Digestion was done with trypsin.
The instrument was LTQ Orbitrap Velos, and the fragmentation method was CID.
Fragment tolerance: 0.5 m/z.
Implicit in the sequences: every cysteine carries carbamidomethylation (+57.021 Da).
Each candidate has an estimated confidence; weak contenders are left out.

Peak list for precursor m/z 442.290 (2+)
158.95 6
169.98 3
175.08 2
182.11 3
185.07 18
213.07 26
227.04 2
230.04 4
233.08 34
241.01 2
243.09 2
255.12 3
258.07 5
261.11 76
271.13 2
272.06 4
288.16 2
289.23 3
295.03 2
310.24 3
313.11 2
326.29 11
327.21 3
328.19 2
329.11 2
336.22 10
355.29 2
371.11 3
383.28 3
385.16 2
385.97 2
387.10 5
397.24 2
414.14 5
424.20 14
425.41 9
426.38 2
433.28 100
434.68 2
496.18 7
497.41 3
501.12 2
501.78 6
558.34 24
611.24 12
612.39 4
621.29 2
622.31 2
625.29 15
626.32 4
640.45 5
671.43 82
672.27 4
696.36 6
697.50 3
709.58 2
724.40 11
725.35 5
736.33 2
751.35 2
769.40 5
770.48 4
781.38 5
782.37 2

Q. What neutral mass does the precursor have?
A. The calculation (m/z − 1.00728) × 2 returns 882.565 Da.

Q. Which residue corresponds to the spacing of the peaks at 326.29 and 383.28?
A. Spacing 56.99 -> glycine (G), residue mass 57.02.

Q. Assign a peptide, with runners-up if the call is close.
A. LVLGGGVLR (firm, 99%)

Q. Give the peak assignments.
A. 175.08: y1; 185.07: a2; 213.07: b2; 326.29: b3; 336.22: y7++; 383.28: b4; 433.28: parent-H2O++; 558.34: y6; 671.43: y7; 672.27: y7 13C

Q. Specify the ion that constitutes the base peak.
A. The identity of the m/z 433.28 peak is parent-H2O++: the whole peptide after loss of water.

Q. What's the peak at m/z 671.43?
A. m/z 671.43 represents y7, namely the last 7 residues (LGGGVLR), charge 1+.